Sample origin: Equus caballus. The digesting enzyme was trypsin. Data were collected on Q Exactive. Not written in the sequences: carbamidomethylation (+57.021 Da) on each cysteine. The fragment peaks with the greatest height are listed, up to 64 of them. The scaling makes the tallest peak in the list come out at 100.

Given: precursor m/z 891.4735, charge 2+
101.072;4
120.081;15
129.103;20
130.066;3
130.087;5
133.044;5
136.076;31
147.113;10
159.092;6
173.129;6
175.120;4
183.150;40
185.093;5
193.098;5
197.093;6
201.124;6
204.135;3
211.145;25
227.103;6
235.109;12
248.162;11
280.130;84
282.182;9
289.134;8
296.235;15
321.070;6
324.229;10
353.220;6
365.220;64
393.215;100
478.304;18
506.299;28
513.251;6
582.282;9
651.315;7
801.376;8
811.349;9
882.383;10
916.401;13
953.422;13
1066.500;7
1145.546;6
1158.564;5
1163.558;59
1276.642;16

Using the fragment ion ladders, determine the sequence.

For precursor m/z 891.4735 and charge 2+: neutral mass 1780.932 Da.

y-ion ladder, read starting at the C-terminus, from H2O plus a proton (19.018):
y1 147.113: +128.095 = K
y2 248.162: +101.049 = T
y ion 651.315: +403.153 = residues left unassigned
y ion 811.349: +160.034 = C(+57.02)
y ion 882.383: +71.034 = A
y ion 953.422: +71.039 = A
y ion 1066.500: +113.078 = L/I
y ion 1163.558: +97.058 = P
y ion 1276.642: +113.084 = L/I
What is left from the last y ion to MH+: 505.30 = residues left unassigned

Here is the b series, read from the N-terminus and starting from a proton (1.007):
b ion 280.130: +279.123 = residues left unassigned
b ion 393.215: +113.085 = L/I
b ion 506.299: +113.084 = L/I

The steps fix (279.123 Da)LLLPLAAC(403.153 Da)TK, where a mass stands for residues that they leave open. Each L may be isoleucine.

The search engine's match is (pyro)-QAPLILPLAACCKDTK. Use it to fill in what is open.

Gap 279.123 -> (pyro)-QAP (279.122)
Gap 403.153 -> C(cam)KD (403.153)
Calculated mass 1780.922 Da; observed 1780.932 Da.

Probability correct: 0.99
Assigned peaks: 147.113 y1+ +K | 248.162 y2+ +T | 651.315 y5+ +CKD | 811.349 y6+ +C | 882.383 y7+ +A | 953.422 y8+ +A | 1066.500 y9+ +L | 1163.558 y10+ +P | 582.282 y10++ | 1276.642 y11+ +L | 280.130 b3+ +(pyro)-QAP | 393.215 b4+ +L | 506.299 b5+ +I | 129.103 y1-H2O+ | 130.087 y1-NH3+ | 1145.546 y10-H2O+ | 365.220 a4+ | 478.304 a5+ | 183.150 PL-CO internal | 211.145 PL internal | 282.182 APL internal | 289.134 CK internal | 321.070 CC internal | 324.229 PLI internal | 353.220 PLAA internal | 513.251 PLAAC internal | 101.072 Imm-Q | 133.044 Imm-C(cam)